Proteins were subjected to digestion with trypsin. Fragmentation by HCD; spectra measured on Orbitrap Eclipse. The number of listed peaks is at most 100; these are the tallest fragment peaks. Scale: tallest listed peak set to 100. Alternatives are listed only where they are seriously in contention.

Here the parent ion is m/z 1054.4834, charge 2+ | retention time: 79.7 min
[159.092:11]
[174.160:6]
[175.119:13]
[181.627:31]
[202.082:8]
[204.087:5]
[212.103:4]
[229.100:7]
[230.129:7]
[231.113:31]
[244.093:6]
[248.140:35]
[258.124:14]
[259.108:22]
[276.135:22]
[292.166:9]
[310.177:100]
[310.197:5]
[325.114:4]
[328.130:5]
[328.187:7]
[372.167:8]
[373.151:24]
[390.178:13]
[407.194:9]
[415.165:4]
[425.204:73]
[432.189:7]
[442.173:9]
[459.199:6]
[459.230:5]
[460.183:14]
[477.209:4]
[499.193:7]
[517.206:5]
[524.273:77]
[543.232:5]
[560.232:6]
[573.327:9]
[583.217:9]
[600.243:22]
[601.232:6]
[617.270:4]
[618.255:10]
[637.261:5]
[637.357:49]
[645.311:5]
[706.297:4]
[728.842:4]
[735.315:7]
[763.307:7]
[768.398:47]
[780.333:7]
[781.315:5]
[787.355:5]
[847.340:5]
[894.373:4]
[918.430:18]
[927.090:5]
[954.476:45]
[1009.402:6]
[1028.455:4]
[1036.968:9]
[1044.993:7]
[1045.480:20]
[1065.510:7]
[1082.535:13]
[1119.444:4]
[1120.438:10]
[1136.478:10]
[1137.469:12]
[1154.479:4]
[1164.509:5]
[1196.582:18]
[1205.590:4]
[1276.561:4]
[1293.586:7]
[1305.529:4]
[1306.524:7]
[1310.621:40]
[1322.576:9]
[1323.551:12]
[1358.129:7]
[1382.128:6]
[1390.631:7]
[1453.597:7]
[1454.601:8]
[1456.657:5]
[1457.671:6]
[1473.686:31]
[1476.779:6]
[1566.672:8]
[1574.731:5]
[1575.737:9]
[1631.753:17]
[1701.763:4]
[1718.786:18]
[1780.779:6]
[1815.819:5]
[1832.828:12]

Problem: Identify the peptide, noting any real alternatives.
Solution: QFNSGTYNNQWMIVDYK
Est. probability: 0.99
Other candidates: none close

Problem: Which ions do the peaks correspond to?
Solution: {"159.092": "imm. W", "202.082": "internal-NS", "248.140": "a2", "258.124": "b2-H2O", "259.108": "b2-NH3", "276.135": "b2", "292.166": "y2-H2O", "310.177": "y2", "328.187": "internal-IVD", "372.167": "b3-H2O", "373.151": "b3-NH3", "390.178": "b3", "407.194": "y3-H2O", "425.204": "y3", "459.199": "b4-H2O", "459.230": "internal-MIVD", "460.183": "b4-NH3", "477.209": "b4", "517.206": "b5-NH3", "524.273": "y4", "543.232": "internal-NNQW", "560.232": "internal-NQWM", "617.270": "b6-H2O", "618.255": "b6-NH3", "637.357": "y5", "768.398": "y6", "780.333": "b7-H2O", "781.315": "b7-NH3", "894.373": "b8-H2O", "954.476": "y7", "1009.402": "b9-NH3", "1045.480": "p-H2O^2", "1065.510": "y8-NH3", "1082.535": "y8", "1136.478": "b10-H2O", "1137.469": "b10-NH3", "1154.479": "b10", "1196.582": "y9", "1293.586": "y10-NH3", "1310.621": "y10", "1323.551": "b11-NH3", "1453.597": "b12-H2O", "1454.601": "b12-H2O M+1", "1456.657": "y11-NH3", "1457.671": "y11-NH3 M+1", "1473.686": "y11", "1566.672": "b13-H2O", "1574.731": "y12", "1575.737": "y12 M+1", "1631.753": "y13", "1701.763": "y14-NH3", "1718.786": "y14", "1780.779": "b15-H2O", "1832.828": "y15"}

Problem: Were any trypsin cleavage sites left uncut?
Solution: There are none.